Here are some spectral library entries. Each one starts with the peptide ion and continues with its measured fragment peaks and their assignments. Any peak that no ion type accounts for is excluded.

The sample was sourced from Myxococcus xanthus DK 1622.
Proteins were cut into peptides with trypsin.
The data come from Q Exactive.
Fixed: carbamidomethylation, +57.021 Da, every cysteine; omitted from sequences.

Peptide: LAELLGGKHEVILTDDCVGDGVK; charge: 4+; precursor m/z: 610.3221
> 185.129; 0.28 (b_2+)
> 230.077; 0.09 (int GDG)
> 303.203; 0.30 (y_3+)
> 314.172; 0.32 (b_3+)
> 329.146; 0.08 (int VGDG)
> 332.107; 0.08 (int TDD)
> 427.256; 0.16 (b_4+)
> 475.252; 1.00 (y_5+)
> 524.796; 0.13 (b_10++)
> 574.322; 0.62 (y_6+)
> 630.874; 0.15 (b_12++)
> 687.410; 0.08 (b_13++)
> 734.350; 0.15 (y_7+)
> 849.374; 0.08 (y_8+)
> 852.965; 0.13 (b_16++)
> 1147.642; 0.09 (b_11+)
> 1260.733; 0.09 (b_12+)
Chance of being right: 0.99

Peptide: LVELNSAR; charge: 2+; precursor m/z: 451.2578
> 72.082; 0.38 (imm V)
> 84.045; 0.04 (imm E-H2O)
> 86.097; 1.00 (imm L/I)
> 102.056; 0.04 (imm E)
> 112.087; 0.04 (imm R-NH3)
> 158.093; 0.05 (y_1-NH3+)
> 175.119; 0.28 (y_1+)
> 185.165; 0.73 (a_2+)
> 201.124; 0.06 (int VE-CO)
> 213.160; 0.20 (b_2+)
> 215.140; 0.03 (int EL-CO)
> 229.117; 0.03 (int VE)
> 243.133; 0.03 (int EL)
> 333.188; 0.03 (y_3+)
> 342.201; 0.03 (b_3+)
> 430.204; 0.03 (y_4-NH3+)
> 447.232; 0.09 (y_4+)
> 560.316; 0.15 (y_5+)
> 671.348; 0.05 (y_6-H2O+)
> 689.358; 0.57 (y_6+)
> 788.426; 0.09 (y_7+)
Chance of being right: 0.99

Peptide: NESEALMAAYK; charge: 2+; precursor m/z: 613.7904
> 86.097; 1.00 (imm L/I)
> 87.056; 0.33 (a_1+)
> 102.055; 0.55 (imm E)
> 129.103; 0.44 (y_1-H2O+)
> 130.087; 0.10 (y_1-NH3+)
> 136.076; 0.26 (imm Y)
> 147.113; 0.33 (y_1+)
> 157.133; 0.16 (int AL-CO)
> 185.128; 0.20 (int AL)
> 199.072; 0.42 (int ES-H2O)
> 216.098; 0.98 (a_2+)
> 217.082; 0.17 (int ES)
> 226.082; 0.52 (b_2-H2O+)
> 227.066; 0.12 (b_2-NH3+)
> 244.093; 0.70 (b_2+)
> 274.123; 0.11 (int MAA)
> 288.117; 0.12 (int SEA)
> 310.176; 0.36 (y_2+)
> 313.115; 0.20 (b_3-H2O+)
> 331.125; 0.18 (b_3+)
> 381.213; 0.32 (y_3+)
> 387.206; 0.09 (int ALMA)
> 401.206; 0.08 (int SEAL)
> 452.252; 0.31 (y_4+)
> 583.290; 0.35 (y_5+)
> 696.378; 0.32 (y_6+)
> 767.410; 0.45 (y_7+)
> 896.455; 0.22 (y_8+)
> 983.487; 0.54 (y_9+)
Chance of being right: 0.99

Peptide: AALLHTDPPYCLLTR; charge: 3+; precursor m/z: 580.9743
> 136.076; 0.71 (imm Y)
> 175.119; 1.00 (y_1+)
> 256.166; 0.23 (b_3+)
> 389.252; 0.30 (y_3+)
> 410.223; 0.10 (b_8++)
> 502.336; 0.39 (y_4+)
> 662.366; 0.63 (y_5+)
> 722.383; 0.53 (b_7+)
> 819.436; 0.32 (b_8+)
> 825.434; 0.41 (y_6+)
> 922.482; 0.23 (y_7+)
> 1019.542; 0.13 (y_8+)
Chance of being right: 0.99